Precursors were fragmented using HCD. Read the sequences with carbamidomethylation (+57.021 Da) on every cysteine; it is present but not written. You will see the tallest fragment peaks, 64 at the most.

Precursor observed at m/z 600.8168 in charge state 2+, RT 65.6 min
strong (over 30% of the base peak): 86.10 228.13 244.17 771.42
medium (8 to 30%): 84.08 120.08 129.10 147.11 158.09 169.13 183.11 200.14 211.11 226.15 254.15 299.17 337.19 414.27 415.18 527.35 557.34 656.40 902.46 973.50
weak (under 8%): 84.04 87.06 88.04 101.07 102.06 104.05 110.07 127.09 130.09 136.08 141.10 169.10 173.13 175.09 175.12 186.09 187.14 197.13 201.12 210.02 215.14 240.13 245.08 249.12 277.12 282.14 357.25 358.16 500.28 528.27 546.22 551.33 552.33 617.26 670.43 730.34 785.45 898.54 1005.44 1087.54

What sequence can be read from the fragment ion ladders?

The precursor ion (m/z 600.8168, charge 2+) has a neutral mass of 1199.619 Da.

y series read C-terminus first; origin at water plus a proton (19.018):
y1 147.11: +128.09 = K
y2 244.17: +97.06 = P
y3 357.25: +113.08 = L/I
y4 414.27: +57.02 = G
y5 527.35: +113.08 = L/I
y6 656.40: +129.05 = E
y7 771.42: +115.02 = D
y8 902.46: +131.04 = M
y9 973.50: +71.04 = A
y10 1087.54: +114.04 = N
From the end of the y ladder to the whole peptide (MH+): 113.09 = L/I

b ions: N-terminus first, starting mass one proton (1.007):
b2 228.13: +227.12 = perhaps A + R, or L/I + N, or Q + V (order unknown)
b3 299.17: +71.04 = A

The peptide assignment is LNAMDEIGLPK, for which the calculated mass is 1199.622 Da. Caveat: nothing in these steps tells L from I.

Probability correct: 99%
Peaks accounted for: 84.04: immonium E-H2O, 84.08: immonium K-NH3, 86.10: immonium L/I, 87.06: immonium N, 88.04: immonium D, 102.06: immonium E, 104.05: immonium M, 129.10: y(1)-H2O, 130.09: y(1)-NH3, 147.11: y(1), 158.09: int NA-CO, 186.09: int NA, 200.14: a(2), 211.11: b(2)-NH3, 226.15: y(2)-H2O, 228.13: b(2), 244.17: y(2), 245.08: int DE, 282.14: b(3)-NH3, 299.17: b(3), 357.25: y(3), 358.16: int DEI, 414.27: y(4), 415.18: int DEIG, 527.35: y(5), 656.40: y(6), 771.42: y(7), 902.46: y(8), 973.50: y(9), 1087.54: y(10)